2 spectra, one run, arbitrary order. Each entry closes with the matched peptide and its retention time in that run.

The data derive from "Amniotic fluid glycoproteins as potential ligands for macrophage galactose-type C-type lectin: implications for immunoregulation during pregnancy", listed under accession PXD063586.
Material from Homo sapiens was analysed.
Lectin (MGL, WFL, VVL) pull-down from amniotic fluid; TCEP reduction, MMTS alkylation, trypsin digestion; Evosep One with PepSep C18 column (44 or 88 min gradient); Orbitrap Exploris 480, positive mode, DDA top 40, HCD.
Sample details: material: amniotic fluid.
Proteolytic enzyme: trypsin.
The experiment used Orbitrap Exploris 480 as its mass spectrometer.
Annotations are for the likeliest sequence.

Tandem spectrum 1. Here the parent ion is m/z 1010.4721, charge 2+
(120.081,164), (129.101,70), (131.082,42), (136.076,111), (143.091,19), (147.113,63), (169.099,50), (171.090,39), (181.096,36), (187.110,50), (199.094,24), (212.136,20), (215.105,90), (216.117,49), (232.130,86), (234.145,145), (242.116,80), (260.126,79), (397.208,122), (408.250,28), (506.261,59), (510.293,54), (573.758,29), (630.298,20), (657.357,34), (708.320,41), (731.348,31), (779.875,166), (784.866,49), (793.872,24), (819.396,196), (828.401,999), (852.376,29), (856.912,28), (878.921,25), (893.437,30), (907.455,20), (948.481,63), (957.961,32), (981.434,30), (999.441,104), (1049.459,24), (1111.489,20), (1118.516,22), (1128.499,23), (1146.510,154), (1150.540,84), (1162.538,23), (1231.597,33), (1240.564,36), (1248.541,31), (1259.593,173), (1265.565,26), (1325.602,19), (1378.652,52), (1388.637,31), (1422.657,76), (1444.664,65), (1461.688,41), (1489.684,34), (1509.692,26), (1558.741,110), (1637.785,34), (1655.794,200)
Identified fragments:
  120.081 imm F
  234.145 y2
  397.208 y3
  136.076 imm Y
  1150.540 y10
  129.101 y1-H2O
  147.113 y1
  948.481 y8
  510.293 y4
  1378.652 y12
  657.357 y5
  1248.541 y11-NH3
  1265.565 y11
  1509.692 y13
Assignment: NTTPPMLDSDGSFFLYSK
Probability: 99%
Eluted at 27.6 min

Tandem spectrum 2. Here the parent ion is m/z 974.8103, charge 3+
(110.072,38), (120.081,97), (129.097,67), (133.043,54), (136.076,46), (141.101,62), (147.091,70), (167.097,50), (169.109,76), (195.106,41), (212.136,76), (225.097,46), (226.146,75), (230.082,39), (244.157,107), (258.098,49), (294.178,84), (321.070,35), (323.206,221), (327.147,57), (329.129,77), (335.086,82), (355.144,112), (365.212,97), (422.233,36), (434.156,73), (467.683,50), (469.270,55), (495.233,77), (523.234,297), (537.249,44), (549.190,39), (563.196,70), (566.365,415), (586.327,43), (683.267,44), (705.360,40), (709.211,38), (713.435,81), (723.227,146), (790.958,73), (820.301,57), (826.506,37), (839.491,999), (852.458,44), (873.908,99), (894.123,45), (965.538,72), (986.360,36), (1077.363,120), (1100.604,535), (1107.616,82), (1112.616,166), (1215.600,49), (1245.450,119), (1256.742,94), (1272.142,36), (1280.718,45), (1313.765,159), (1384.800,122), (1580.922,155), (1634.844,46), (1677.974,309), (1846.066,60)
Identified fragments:
  839.491 y16^2+
  1100.604 y21^2+
  566.365 y5
  1677.974 y16
  523.234 int PPC[Carbamidomethyl]PA
  323.206 int PPK
  1313.765 y12
  1580.922 y15
  723.227 b5
  1384.800 y13
  1077.363 b8
  1245.450 b10
  355.144 int C[Carbamidomethyl]PP
  120.081 imm F
  1256.742 y11
  335.086 b2
  713.435 y6
  329.129 int C[Carbamidomethyl]PA
  434.156 b3
  790.958 y15^2+
  563.196 b4
  1846.066 y18
  133.043 imm C(cam)
Assignment: C[Propionamide]C[Carbamidomethyl]VEC[Carbamidomethyl]PPC[Carbamidomethyl]PAPPVAGPSVFLFPPKPK
Probability: 90%
Eluted at 30.9 min